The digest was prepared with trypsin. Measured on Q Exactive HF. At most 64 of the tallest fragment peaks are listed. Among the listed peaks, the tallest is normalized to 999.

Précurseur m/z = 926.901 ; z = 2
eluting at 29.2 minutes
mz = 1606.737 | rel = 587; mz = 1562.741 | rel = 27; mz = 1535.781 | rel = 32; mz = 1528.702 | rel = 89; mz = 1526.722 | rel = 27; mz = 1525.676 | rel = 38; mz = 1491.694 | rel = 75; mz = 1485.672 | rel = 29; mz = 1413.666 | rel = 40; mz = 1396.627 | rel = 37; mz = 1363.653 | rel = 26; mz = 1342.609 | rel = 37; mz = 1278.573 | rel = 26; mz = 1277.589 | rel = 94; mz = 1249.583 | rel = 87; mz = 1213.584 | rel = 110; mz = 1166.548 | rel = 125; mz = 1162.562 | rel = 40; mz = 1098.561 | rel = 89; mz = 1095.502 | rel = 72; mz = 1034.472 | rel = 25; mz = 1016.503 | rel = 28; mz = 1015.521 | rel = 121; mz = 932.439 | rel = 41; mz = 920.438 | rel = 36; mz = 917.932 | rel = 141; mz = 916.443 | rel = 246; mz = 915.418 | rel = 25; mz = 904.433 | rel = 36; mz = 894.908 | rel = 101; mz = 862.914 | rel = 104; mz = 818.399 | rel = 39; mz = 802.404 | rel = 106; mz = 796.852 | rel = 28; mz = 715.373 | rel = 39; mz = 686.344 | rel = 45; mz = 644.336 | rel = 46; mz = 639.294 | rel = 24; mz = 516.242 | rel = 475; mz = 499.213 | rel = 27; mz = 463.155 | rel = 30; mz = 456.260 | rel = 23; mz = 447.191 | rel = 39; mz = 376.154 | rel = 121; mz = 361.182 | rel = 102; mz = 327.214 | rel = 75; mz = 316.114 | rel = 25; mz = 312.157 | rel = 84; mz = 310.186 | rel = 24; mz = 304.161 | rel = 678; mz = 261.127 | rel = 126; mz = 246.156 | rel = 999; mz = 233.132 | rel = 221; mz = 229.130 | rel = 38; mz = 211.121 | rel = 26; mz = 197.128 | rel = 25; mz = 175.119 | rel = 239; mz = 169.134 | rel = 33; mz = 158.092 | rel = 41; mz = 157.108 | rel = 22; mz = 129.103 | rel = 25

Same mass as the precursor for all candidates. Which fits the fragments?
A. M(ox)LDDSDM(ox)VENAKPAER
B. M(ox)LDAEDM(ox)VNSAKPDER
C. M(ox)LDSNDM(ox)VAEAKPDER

Final answer: B, M(ox)LDAEDM(ox)VNSAKPDER.

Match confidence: 90%
Annotated peaks:
175.119  y1+
304.161  y2+
516.242  y4+
644.336  y5+
715.373  y6+
802.404  y7+
916.443  y8+
1015.521  y9+
1162.562  y10+
1277.589  y11+
639.294  y11++
796.852  y14++
261.127  b2+
376.154  b3+
447.191  b4+
157.108  y1-H2O+
158.092  y1-NH3+
499.213  y4-NH3+
1098.561  y10-CH4SO+
1213.584  y11-CH4SO+
1413.666  y13-CH4SO+
197.128  b2-CH4SO+
312.157  b3-CH4SO+
233.132  a2+
894.908  precursor-CH4SO++
316.114  int DAE
Probably mixed in: VARETEAYNSQIEDAR, charge 2, m/z 926.45; its peaks: y2+ 246.156, b3+ 327.214, y3+ 361.182, b4+ 456.260, b6+ 686.344, y7+ 818.399, y8+ 932.439, y9+ 1095.502, y10+ 1166.548, b11+ 1249.583, y12+ 1396.627, y13+ 1525.676, b14+ 1606.737